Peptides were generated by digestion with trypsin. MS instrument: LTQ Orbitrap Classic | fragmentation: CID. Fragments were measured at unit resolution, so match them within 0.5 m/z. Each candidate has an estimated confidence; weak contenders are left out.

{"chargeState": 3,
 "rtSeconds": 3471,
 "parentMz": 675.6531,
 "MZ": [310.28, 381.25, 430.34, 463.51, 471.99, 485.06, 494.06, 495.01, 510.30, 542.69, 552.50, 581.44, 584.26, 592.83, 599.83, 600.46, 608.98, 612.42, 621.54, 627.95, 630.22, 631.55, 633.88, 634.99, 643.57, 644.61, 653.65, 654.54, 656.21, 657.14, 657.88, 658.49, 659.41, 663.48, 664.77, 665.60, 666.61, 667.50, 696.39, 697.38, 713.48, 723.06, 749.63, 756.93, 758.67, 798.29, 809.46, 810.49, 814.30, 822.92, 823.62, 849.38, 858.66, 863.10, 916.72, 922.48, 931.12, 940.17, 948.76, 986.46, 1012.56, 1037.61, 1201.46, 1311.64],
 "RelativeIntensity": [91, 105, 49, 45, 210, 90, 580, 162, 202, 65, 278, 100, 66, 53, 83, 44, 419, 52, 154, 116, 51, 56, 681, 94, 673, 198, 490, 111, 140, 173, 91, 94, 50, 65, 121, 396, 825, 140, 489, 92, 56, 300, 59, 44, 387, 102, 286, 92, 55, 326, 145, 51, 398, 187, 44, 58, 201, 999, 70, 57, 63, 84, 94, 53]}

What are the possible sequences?
  M[+15.9949]KPADASAAEDLLDAEAYK | almost certain

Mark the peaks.
* 310.28 = y2
* 381.25 = y3
* 510.30 = y4
* 581.44 = y5
* 696.39 = y6
* 809.46 = y7
* 922.48 = y8
* 1037.61 = y9
* 630.22 = b6
* 430.34 = b9++
* 552.50 = b11++
* 608.98 = b12++
* 665.60 = b13++
* 723.06 = b14++
* 758.67 = b15++
* 822.92 = b16++
* 858.66 = b17++
* 940.17 = b18++
* 612.42 = b6-H2O
* 599.83 = b12-H2O++
* 1311.64 = b13-H2O
* 749.63 = b15-H2O++
* 849.38 = b17-H2O++
* 697.38 = y6 isotope
* 810.49 = y7 isotope

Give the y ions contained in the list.
y2, y3, y4, y5, y6, y7, y8 and y9.

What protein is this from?
Glycine cleavage system H protein (gcvH, Q8A4S8), residues 103 to 121.